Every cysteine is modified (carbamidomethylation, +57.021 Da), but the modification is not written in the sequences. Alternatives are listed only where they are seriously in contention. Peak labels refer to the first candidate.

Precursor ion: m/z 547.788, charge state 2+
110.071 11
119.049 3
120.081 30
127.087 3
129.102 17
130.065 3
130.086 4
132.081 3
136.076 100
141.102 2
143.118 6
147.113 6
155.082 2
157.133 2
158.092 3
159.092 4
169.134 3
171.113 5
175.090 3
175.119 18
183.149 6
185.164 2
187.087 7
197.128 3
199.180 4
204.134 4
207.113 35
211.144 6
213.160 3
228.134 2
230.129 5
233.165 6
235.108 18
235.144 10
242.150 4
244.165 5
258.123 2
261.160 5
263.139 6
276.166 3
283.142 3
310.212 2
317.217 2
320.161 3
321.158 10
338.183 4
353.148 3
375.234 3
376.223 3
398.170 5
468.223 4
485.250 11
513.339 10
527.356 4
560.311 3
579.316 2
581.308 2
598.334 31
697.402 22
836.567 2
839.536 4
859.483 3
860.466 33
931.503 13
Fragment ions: 175.119 y1 | 338.183 y2 | 485.250 y3 | 598.334 y4 | 697.402 y5 | 860.466 y6 | 931.503 y7 | 235.108 b2 | 398.170 b3 | 158.092 y1-NH3 | 321.158 y2-NH3 | 468.223 y3-NH3 | 581.308 y4-NH3 | 207.113 a2 | 185.164 int(VL-CO) | 213.160 int(VL) | 233.165 int(LF-CO) | 235.144 int(YV-CO) | 261.160 int(LF) | 263.139 int(YV) | 376.223 int(YVL) | 120.081 imm(F) | 136.076 imm(Y)
Putative peptide: YAYVLFYR
Chance of being right: 99%
Formula: C56H75N11O12; Share of listed intensity explained: 68%; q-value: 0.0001; From protein: Ubiquitin carboxyl-terminal hydrolase 19 (USP19, O94966); Protein positions: 1205-1212; Protein's organism: Homo sapiens; Neutral mass: 1093.561 Da; Order not shown by the fragments: none

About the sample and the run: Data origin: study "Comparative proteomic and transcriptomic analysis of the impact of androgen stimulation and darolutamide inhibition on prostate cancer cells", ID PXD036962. The sample was taken from Homo sapiens. The sample: strain: VCaP; material: prostate cancer cell line. The digestion used trypsin. Data were collected with HCD fragmentation on Q Exactive Plus.